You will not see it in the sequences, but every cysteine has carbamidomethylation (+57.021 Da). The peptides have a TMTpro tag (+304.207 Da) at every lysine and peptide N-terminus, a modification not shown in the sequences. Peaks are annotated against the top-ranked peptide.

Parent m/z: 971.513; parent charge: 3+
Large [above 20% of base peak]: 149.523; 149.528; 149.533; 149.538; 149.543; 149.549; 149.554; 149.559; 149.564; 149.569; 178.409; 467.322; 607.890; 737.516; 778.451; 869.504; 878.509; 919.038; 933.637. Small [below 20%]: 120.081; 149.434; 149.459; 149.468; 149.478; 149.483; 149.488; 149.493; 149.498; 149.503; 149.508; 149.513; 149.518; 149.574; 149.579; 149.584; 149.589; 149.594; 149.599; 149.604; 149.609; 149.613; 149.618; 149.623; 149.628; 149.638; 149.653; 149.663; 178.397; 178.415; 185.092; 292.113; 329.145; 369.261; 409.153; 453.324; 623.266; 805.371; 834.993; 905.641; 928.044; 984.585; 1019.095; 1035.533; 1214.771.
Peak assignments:
F immonium 120.081
y3 292.113
b1(2+) 369.261
CFT internal 409.153
b3(2+) 467.322
b6(2+) 607.890
PPSPED internal 623.266
b1 737.516
b9(2+) 778.451
b10(2+) 834.993
b11-H2O(2+) 869.504
b11(2+) 878.509
a3 905.641
b12-H2O(2+) 919.038
b12(2+) 928.044
b3 933.637
b13(2+) 984.585
b6 1214.771
Putative peptide: KPVPPSPEDLSVICFTSGTTGD - 0.90
Chemical formula: C116[13C]14H208N26[15N]4O42S; Cleavages seen: 9 of 21; From protein: Long-chain-fatty-acid--CoA ligase 5 (ACSL5, Q9ULC5); Location: 246-267; Organism: Homo sapiens

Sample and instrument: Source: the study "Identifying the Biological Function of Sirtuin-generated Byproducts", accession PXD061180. The analysed material came from Homo sapiens. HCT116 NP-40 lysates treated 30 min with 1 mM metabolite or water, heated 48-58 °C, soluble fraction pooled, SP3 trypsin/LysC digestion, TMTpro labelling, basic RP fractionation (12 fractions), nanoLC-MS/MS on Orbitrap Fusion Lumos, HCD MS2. The protease here was trypsin. Mass spectrometer: Orbitrap Fusion Lumos. Fragmentation method: HCD.